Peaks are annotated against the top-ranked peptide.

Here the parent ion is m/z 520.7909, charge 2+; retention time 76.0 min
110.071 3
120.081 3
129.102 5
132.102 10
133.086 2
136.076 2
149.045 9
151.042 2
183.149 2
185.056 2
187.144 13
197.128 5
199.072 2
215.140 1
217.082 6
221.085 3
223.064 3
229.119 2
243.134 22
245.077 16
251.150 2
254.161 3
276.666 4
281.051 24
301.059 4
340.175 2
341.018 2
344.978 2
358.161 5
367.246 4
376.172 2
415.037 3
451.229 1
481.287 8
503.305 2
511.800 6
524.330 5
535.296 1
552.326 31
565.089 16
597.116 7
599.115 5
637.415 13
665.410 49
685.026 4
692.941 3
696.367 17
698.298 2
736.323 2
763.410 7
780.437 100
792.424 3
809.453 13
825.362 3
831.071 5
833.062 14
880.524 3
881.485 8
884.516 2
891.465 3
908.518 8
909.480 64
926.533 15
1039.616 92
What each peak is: y1 +L (132.10) | y3 +DE (376.17) | b2 +RP (254.16) | b3 +I (367.25) | b4 +N (481.29) | b5 +A (552.33) | b5^2 (276.67) | b6 +L (665.41) | b7 +D (780.44) | b8 +E (909.48) | y2-H2O (243.13) | y3-H2O (358.16) | b5-NH3 (535.30) | b7-NH3 (763.41) | b8-H2O (891.47) | a5 (524.33) | a6 (637.42) | a8 (881.49) | int DE-CO (217.08) | int LD (229.12) | int DE (245.08)
Hits:
1. RPINALDEL (confidence 80%)
2. RPLNALDEL (confidence 20%)

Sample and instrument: In terms of species, the sample is from Homo sapiens. Recorded for this sample: material: primary tumor tissue (colon); clinical group: mucinous adenocarcinoma; extract: HLA class I peptides (W6/32 immunoprecipitation). No enzymatic digestion preceded the measurement of these peptides. The peptides were measured on Orbitrap Ascend.